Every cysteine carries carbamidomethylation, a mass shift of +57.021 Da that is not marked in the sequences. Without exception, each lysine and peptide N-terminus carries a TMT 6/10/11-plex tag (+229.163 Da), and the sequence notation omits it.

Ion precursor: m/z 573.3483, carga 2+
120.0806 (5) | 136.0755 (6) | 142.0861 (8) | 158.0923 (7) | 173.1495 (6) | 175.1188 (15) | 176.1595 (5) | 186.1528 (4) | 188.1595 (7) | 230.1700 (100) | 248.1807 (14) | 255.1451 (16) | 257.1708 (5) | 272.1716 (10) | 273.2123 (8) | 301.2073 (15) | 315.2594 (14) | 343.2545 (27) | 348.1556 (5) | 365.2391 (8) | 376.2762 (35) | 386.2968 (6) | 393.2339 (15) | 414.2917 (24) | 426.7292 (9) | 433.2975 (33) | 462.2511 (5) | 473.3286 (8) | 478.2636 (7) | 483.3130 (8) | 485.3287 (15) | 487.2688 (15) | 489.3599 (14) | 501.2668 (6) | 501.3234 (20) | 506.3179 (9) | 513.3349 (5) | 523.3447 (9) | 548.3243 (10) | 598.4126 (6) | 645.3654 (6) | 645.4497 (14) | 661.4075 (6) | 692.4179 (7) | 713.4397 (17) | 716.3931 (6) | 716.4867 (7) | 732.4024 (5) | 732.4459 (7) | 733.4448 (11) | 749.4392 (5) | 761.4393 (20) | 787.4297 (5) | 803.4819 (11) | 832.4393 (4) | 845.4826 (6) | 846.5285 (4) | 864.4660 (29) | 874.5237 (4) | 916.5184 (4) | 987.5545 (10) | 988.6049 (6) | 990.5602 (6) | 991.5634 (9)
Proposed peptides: {"AISPYLPR": "99%"}
Mods: only the fixed ones; Chemical formula: C51[13C]4H89N12[15N]O13; Calculated mass: 1144.6807 Da; Error: +1.1 ppm; Bonds covered: 7 of 7; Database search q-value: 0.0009; Measured neutral mass: 1144.682 Da; Stretches of unproven order: none
Annotated peaks: y1 at 175.1188, y2 at 272.1716, y4 at 548.3243, y5 at 645.3654, y6 at 732.4024, y7 at 845.4826, b1 at 301.2073, b2 at 414.2917, b3 at 501.3234, b5 at 761.4393, b6 at 874.5237, y1-NH3 at 158.0923, y2-NH3 at 255.1451, b3-H2O at 483.3130, a1 at 273.2123, a2 at 386.2968, a3 at 473.3286, a5 at 733.4448, a6 at 846.5285, internal-SPY at 348.1556, imm(Y) at 136.0755, whole tag at 230.1700

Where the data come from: The sample analysed here came from Rattus norvegicus. Sample details: material: whole brain. Proteins were digested with trypsin. The measurements used Orbitrap Fusion as the mass spectrometer and HCD for fragmentation.